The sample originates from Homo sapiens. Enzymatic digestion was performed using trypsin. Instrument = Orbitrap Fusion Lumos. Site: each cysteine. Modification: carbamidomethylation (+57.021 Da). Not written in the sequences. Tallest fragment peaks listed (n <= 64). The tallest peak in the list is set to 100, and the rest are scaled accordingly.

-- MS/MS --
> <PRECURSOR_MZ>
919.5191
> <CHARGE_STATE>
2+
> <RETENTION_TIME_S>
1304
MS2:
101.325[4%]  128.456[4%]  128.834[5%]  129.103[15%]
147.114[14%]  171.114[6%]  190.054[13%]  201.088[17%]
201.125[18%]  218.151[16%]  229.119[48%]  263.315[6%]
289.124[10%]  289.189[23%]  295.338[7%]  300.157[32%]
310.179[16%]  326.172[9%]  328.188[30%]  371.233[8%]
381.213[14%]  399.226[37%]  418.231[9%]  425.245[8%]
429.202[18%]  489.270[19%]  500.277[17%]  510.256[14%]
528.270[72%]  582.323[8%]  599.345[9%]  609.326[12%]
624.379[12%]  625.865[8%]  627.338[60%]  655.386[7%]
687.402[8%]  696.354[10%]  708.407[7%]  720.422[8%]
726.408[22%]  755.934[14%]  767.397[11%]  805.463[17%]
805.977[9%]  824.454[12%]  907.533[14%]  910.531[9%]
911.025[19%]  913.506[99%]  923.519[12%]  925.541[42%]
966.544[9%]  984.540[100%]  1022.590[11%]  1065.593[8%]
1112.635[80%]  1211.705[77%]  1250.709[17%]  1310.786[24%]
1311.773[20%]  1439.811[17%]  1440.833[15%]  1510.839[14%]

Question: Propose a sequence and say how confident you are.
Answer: EVVAEVVKAPQ[Deamidated]VVAEAAK, 0.98

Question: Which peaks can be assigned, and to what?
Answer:
147.114,y1
218.151,y2
289.189,y3
418.231,y4
489.270,y5
687.402,y7
913.506,y9
984.540,y10
1112.635,y11
1211.705,y12
1310.786,y13
1439.811,y14
755.934,y15++
805.463,y16++
229.119,b2
328.188,b3
399.226,b4
528.270,b5
627.338,b6
726.408,b7
925.541,b9
1022.590,b10
1250.709,b12
129.103,y1-H2O
310.179,b3-H2O
381.213,b4-H2O
510.256,b5-H2O
609.326,b6-H2O
907.533,b9-H2O
201.125,a2
371.233,a4
500.277,a5
599.345,a6
171.114,internal-VA
201.088,internal-AE
300.157,internal-VAE
326.172,internal-PQ[Deamidated]V
425.245,internal-PQ[Deamidated]VV

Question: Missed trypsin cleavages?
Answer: Yes, 1; the enzyme did not cut after K8.

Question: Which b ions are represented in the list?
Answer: b2, b3, b4, b5, b6, b7, b9, b10 and b12.